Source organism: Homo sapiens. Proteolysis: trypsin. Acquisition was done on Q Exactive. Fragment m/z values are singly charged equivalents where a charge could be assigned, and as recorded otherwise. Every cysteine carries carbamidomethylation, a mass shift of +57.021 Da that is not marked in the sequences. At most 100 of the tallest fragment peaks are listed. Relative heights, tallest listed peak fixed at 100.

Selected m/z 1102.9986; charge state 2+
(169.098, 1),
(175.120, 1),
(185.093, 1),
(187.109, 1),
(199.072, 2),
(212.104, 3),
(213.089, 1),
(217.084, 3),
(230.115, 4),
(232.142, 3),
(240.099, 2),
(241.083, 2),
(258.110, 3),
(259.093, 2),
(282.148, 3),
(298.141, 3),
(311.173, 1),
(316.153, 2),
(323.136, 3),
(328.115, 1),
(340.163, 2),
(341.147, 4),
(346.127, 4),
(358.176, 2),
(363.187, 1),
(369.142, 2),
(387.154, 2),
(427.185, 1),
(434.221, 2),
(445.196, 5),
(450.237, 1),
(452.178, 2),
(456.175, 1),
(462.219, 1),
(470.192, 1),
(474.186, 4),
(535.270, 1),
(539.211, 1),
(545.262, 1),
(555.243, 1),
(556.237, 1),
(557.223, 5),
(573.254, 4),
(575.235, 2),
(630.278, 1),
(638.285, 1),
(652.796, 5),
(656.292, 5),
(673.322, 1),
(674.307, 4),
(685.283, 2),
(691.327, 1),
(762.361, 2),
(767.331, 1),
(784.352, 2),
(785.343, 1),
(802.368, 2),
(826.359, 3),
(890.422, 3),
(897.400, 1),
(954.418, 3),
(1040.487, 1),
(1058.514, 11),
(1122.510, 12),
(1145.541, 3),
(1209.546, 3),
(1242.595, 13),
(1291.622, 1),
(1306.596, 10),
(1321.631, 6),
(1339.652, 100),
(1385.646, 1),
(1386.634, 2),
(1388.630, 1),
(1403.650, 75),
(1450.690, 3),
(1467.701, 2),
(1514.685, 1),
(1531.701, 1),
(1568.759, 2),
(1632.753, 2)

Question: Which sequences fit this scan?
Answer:
#1 VSEEQTQPPSPAGAGM(+15.99)STAMGR | 99%

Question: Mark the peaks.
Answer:
| m/z | ion |
|---|---|
| 1339.652 | y15-CH4SO |
| 1403.650 | y15 |
| 1242.595 | y14-CH4SO |
| 1122.510 | y12 |
| 1058.514 | y12-CH4SO |
| 1306.596 | y14 |
| 656.292 | b6-H2O |
| 445.196 | b4 |
| 230.115 | internal QT |
| 346.127 | internal SEE |
| 674.307 | b6 |
| 573.254 | b5 |
| 474.186 | internal SEEQ |
| 258.110 | internal EQ |
| 890.422 | y10-CH4SO |
| 232.142 | y2 |
| 298.141 | b3-H2O |
| 1145.541 | y13-CH4SO |
| 1209.546 | y13 |
| 212.104 | internal QT-H2O |
| 826.359 | y8 |
| 954.418 | y10 |
| 282.148 | internal PPS |
| 217.084 | internal SE |
| 240.099 | internal EQ-H2O |
| 340.163 | internal QTQ-H2O |
| 802.368 | b7 |
| 1386.634 | y15-NH3 |
| 762.361 | y8-CH4SO |
| 784.352 | b7-H2O |
| 1568.759 | y17-CH4SO |
| 369.142 | internal EEQ-H2O |
| 259.093 | internal EE |
| 358.176 | internal QTQ |
| 387.154 | internal EEQ |
| 199.072 | internal SE-H2O |
| 241.083 | internal EE-H2O |
| 316.153 | b3 |
| 434.221 | y4 |
| 1632.753 | y17 |
| 785.343 | b7-NH3 |
| 450.237 | internal PPSPA |
| 1385.646 | y15-H2O |
| 427.185 | b4-H2O |
| 187.109 | b2 |
| 363.187 | y3 |
| 328.115 | internal SEE-H2O |
| 535.270 | y5 |
| 1514.685 | y16-NH3 |
| 1531.701 | y16 |
| 555.243 | b5-H2O |
| 175.120 | y1 |
| 169.098 | b2-H2O |
| 897.400 | y9 |
| 545.262 | a5 |
| 185.093 | internal PS |

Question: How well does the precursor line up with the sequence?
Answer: Theoretical m/z 1102.9992; mass error -0.5 ppm.

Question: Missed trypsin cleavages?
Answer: None present.

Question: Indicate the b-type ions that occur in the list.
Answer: b2, b3, b4, b5, b6 and b7.